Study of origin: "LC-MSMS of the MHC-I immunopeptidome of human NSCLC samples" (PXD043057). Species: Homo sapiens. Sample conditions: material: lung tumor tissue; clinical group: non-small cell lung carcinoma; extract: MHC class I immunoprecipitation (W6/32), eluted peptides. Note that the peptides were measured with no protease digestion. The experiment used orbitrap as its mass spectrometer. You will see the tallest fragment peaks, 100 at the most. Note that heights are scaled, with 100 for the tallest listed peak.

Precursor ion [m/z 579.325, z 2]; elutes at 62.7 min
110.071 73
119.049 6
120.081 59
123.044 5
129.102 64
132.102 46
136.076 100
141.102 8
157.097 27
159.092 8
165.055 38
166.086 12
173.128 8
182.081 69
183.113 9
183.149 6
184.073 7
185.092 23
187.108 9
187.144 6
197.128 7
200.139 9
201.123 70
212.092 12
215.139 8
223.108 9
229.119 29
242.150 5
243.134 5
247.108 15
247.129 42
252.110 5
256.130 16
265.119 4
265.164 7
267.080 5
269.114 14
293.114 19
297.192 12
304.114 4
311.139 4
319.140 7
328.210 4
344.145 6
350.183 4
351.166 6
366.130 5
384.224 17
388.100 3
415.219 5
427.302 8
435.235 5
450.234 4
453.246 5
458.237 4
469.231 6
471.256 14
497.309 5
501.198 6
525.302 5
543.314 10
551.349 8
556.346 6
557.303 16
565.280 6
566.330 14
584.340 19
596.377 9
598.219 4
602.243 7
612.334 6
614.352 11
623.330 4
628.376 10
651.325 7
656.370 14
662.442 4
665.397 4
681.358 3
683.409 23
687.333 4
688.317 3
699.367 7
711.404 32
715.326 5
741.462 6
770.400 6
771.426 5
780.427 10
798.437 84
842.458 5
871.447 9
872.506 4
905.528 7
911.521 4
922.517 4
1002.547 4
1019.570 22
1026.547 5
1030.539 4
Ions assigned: y1 +L (132.10), y2 +D (247.13), b2 +SP (185.09), b3 +A (256.13), b4 +K (384.22), b5 +S (471.26), b6 +L (584.34), b7 +V (683.41), b8 +D (798.44), b9 +I (911.52), b10 +D (1026.55), y2-H2O (229.12), b5-H2O (453.25), b6-H2O (566.33), b7-H2O (665.40), b8-H2O (780.43), a2 (157.10), a6 (556.35), internal PAK (297.19), internal DID (344.15), internal SLVD (415.22), internal PAKSL (497.31), internal PAKSLV (596.38)
Putative peptide: SPAKSLVDIDL (very high)
Elemental formula: C51H88N12O18 | Bonds covered: 9 of 10 | Protein's organism: Homo sapiens | Neutral mass: 1156.635 Da | Order taken from the database: S1-P2